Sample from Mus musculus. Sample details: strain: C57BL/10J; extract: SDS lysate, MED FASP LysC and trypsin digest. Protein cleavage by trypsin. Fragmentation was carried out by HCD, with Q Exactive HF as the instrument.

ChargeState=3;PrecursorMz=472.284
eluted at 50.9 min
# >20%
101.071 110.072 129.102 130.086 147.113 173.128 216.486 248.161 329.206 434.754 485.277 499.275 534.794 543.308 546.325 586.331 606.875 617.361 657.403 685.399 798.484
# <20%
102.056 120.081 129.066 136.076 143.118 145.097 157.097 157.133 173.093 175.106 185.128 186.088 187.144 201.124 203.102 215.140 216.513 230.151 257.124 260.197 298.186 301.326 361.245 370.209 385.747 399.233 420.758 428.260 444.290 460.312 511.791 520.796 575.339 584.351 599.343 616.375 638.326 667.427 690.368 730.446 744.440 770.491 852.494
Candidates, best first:
  TTLRGGVLAGQLTK (very high, 99%)
Modified residues: none; Formula: C61H111N19O19; Backbone bonds with an ion: 9 of 13; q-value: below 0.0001; Protein: Lysophosphatidic acid phosphatase type 6 (Acp6, Q8BP40); Protein positions: 106-119; Protein's organism: Mus musculus; Order not fixed by the main ion series: L3-G6, G10-Q11
Interpreted peaks:
147.113 → y1
248.161 → y2
361.245 → y3
546.325 → y5
617.361 → y6
730.446 → y7
606.875 → y12++
657.403 → y13++
203.102 → b2
586.331 → b6
685.399 → b7
798.484 → b8
584.351 → b12++
129.102 → y1-H2O
130.086 → y1-NH3
230.151 → y2-H2O
852.494 → b9-NH3
575.339 → b12-H2O++
175.106 → a2
770.491 → a8
129.066 → int AG
157.097 → int GV
157.133 → int LA-CO
185.128 → int LA
186.088 → int GQ
187.144 → int TL-CO
215.140 → int TL
257.124 → int AGQ
370.209 → int LAGQ
428.260 → int TLRG
101.071 → Q immonium